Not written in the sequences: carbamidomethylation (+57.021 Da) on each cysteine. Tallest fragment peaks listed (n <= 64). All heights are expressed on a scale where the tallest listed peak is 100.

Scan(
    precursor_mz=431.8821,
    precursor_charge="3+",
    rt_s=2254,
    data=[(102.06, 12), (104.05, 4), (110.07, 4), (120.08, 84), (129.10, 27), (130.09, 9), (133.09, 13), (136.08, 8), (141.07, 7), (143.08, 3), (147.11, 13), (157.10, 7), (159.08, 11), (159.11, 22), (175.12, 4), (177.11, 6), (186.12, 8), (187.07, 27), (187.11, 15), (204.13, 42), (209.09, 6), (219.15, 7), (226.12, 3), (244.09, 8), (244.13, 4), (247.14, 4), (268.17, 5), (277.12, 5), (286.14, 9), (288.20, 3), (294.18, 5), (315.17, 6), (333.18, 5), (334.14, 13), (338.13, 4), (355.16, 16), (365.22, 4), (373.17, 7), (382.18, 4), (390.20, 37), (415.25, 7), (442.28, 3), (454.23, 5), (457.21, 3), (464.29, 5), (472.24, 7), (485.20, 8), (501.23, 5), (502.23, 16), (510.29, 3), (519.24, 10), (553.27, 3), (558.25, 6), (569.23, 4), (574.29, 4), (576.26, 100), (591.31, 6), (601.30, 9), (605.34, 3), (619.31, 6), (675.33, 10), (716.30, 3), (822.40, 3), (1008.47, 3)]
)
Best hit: VSVGEFVGEGEGK - 0.99
Formula: C56H88N14O21
Theoretical neutral mass: 1292.6248 Da
Explained intensity: 79%
Species: Homo sapiens
Order not fixed by the main ion series: V1-S2, G4-E5
Peak assignments: 576.26 y6, 120.08 immonium F, 204.13 y2, 390.20 y4, 187.07 int GE, 129.10 y1-H2O, 159.11 a2, 187.11 b2, 334.14 int GEF, 147.11 y1, 102.06 immonium E, 159.08 int GE-CO, 519.24 y5, 675.33 y7, 601.30 b6-H2O, 130.09 y1-NH3, 286.14 int VGE, 186.12 y2-H2O, 244.09 int GEG, 373.17 y4-NH3, 219.15 int FV-CO, 157.10 int VG, 472.24 b5, 591.31 a6, 619.31 b6, 315.17 y3-H2O, 558.25 y6-H2O, 501.23 y5-H2O, 454.23 b5-H2O, 268.17 b3-H2O, 333.18 y3, 277.12 int EF, 244.13 int SVG, 247.14 int FV, 226.12 int SVG-H2O, 1008.47 y10, 822.40 y8

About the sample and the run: The analysed material came from Homo sapiens. Sample conditions: strain: HEK293T; medium: DMEM with 10% fetal calf serum and 2 mM glutamine; method: Q Exactive, HCD, label-free. The enzyme used for digestion was trypsin. Spectra were acquired by HCD fragmentation.